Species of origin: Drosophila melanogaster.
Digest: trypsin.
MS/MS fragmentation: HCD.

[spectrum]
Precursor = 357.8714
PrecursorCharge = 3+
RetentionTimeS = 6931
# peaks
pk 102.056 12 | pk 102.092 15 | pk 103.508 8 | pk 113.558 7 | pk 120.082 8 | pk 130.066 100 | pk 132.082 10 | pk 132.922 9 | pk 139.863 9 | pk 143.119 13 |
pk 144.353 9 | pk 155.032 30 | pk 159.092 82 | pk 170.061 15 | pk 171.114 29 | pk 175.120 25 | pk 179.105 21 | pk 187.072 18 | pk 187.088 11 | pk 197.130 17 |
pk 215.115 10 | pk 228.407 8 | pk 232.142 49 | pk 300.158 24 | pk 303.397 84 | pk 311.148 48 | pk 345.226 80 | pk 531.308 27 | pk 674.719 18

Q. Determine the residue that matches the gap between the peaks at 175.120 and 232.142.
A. The interval measures 57.022 and matches glycine (G), residue mass 57.021.

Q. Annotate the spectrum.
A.
m/z 175.120: y1 +R
m/z 232.142: y2 +G
m/z 345.226: y3 +L
m/z 531.308: y4 +W
m/z 171.114: b2 +LG
m/z 300.158: b3 +E
m/z 215.115: y2-NH3
m/z 143.119: a2
m/z 187.072: internal GE
m/z 102.056: Imm-E
m/z 159.092: Imm-W

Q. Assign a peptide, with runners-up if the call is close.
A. LGEIGAWLGR, confident

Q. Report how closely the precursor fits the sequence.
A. Error +4.7 ppm vs. calculated m/z 357.8697.